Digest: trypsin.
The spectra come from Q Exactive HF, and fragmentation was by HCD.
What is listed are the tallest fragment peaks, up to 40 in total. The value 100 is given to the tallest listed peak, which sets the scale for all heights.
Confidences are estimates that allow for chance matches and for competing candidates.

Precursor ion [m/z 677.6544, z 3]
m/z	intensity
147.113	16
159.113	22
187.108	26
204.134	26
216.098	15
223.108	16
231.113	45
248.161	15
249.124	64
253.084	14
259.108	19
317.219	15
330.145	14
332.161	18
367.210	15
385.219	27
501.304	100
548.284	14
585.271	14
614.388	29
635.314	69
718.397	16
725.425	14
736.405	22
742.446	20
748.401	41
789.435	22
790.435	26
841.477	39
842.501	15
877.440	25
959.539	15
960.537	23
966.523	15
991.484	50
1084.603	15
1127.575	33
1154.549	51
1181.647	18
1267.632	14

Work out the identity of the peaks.
147.113: y(1) +K; 248.161: y(2) +T; 385.219: y(3) +H; 548.284: y(4) +Y; 635.314: y(5) +S; 748.401: y(6) +I; 877.440: y(7) +E; 991.484: y(8) +N; 1154.549: y(9) +Y; 1267.632: y(10) +L; 367.210: y(3)-18; 259.108: b(2)-18; 330.145: b(3)-18; 249.124: a(2); 216.098: internal TN

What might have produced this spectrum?
EFATNNSLYNEISYHTK
Posterior probability: 0.99

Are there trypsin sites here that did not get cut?
No missed cleavages.

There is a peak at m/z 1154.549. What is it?
Identity of m/z 1154.549: y(9) - the last 9 residues (YNEISYHTK), charge 1+.